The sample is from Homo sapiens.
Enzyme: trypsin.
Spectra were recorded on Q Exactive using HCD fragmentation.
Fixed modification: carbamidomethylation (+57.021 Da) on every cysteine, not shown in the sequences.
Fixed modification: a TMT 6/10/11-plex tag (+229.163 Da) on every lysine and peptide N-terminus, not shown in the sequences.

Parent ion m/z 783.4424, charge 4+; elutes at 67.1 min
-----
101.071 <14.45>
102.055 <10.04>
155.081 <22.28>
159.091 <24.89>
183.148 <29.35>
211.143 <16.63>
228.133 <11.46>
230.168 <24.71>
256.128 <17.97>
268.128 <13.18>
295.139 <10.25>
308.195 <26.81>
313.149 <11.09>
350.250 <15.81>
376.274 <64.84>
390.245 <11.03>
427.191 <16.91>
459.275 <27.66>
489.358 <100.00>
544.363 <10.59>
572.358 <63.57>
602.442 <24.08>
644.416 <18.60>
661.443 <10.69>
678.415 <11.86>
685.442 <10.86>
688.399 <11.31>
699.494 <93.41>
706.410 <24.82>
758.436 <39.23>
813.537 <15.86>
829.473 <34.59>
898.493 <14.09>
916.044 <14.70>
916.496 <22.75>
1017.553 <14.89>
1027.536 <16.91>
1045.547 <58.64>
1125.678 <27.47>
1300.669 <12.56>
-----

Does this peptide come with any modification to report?
Modifications to report: none.

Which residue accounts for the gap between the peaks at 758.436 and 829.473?
Spacing 71.037 -> alanine (A), residue mass 71.037.

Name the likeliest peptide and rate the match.
TQLWASEPGTPPLPTSLPSQNPILK (confidence 99%)

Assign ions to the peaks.
376.274,y(1)
489.358,y(2)
602.442,y(3)
699.494,y(4)
350.250,y(4)^2
813.537,y(5)
1125.678,y(8)
916.044,y(15)^2
459.275,b(2)
572.358,b(3)
758.436,b(4)
829.473,b(5)
1045.547,b(7)
1300.669,b(10)
898.493,b(6)-H2O
1027.536,b(7)-H2O
544.363,a(3)
1017.553,a(7)
155.081,internal PG
183.148,internal PL-CO
211.143,internal PL
256.128,internal PGT
295.139,internal PSQ-H2O
308.195,internal PPL
313.149,internal PSQ
427.191,internal PSQN
101.071,immonium Q
102.055,immonium E
159.091,immonium W
230.168,whole tag

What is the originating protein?
Serrate RNA effector molecule homolog (SRRT, Q9BXP5), residues 535 to 559.

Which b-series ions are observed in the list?
b2, b3, b4, b5, b7 and b10.

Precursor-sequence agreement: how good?
The calculated m/z equals 783.4443; accordingly, the error equals -2.4 ppm.